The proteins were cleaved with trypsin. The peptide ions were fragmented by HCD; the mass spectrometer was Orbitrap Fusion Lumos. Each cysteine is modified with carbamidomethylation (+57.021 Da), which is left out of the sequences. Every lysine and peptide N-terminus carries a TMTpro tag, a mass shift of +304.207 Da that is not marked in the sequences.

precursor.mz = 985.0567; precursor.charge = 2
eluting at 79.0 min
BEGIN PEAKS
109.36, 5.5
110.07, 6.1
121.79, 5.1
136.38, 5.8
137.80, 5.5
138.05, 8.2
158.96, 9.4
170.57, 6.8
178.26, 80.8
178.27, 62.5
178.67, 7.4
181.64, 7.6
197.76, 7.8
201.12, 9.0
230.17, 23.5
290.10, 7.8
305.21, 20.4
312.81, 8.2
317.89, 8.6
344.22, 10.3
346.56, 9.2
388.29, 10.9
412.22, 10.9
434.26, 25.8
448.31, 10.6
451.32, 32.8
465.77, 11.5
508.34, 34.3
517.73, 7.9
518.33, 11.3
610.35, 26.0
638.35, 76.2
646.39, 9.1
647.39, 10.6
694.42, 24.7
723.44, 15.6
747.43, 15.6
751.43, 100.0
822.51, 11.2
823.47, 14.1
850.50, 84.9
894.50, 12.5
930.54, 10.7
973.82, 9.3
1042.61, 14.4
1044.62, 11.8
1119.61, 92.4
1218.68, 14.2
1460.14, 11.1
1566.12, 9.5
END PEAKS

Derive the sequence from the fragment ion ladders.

The precursor's neutral mass is 1968.099 Da, given m/z 985.0567 and charge 2+.

Starting from water plus a proton (19.018), the y series reads from the C-terminus:
y1 451.32: +432.30 = K(+304.21)
y2 508.34: +57.02 = G
y3 694.42: +186.08 = W
y4 823.47: +129.05 = E
y5 894.50: +71.03 = A
y7 1119.61: +225.11 = maybe P + Q; order not shown
y8 1218.68: +99.07 = V
Spacing between the final y ion and MH+: 750.43 = residues left unassigned

The b series is read from the N-terminus and starts from a proton (1.007):
b1 434.26: +433.25 = E with the terminal +304.21
b3 638.35: +204.09 = maybe F + G; order not shown
b4 751.43: +113.08 = L/I
b5 850.50: +99.07 = V

So far the sequence reads E{204.09}LV{225.11}AEWGK, with masses in place of the unread parts. I and L are not distinguished.

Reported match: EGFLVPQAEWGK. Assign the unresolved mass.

204.09 Da is GF, whose residues add up to 204.090.
225.11 Da is PQ, whose residues add up to 225.111.
The peptide's calculated mass is 1968.097 Da.

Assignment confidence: 0.99
Ion assignments: 751.43 = b4 | 1119.61 = y7 | 850.50 = b5 | 638.35 = b3 | 508.34 = y2 | 451.32 = y1 | 610.35 = a3 | 434.26 = b1 | 694.42 = y3 | 305.21 = cleaved tag | 723.44 = a4 | 1218.68 = y8 | 823.47 = y4 | 894.50 = y5 | 822.51 = a5